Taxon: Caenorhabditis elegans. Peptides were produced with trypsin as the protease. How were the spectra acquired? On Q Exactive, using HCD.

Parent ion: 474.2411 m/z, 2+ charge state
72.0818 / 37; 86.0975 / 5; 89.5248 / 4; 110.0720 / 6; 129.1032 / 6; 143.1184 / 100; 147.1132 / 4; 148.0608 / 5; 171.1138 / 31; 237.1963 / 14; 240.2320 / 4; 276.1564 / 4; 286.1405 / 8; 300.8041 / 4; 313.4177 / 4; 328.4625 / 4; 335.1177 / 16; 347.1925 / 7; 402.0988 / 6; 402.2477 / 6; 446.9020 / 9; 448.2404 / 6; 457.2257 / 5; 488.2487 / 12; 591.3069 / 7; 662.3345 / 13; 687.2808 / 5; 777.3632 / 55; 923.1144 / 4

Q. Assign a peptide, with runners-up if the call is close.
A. AVDAE[+14.0157]TAEK - good, 90%

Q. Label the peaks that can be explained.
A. a2 at 143.1184; y7 at 777.3632; immonium V at 72.0818; b2 at 171.1138; y6 at 662.3345; b3 at 286.1405; y3 at 347.1925; y5 at 591.3069; y4 at 448.2404; y1-H2O at 129.1032; y2 at 276.1564; y1 at 147.1132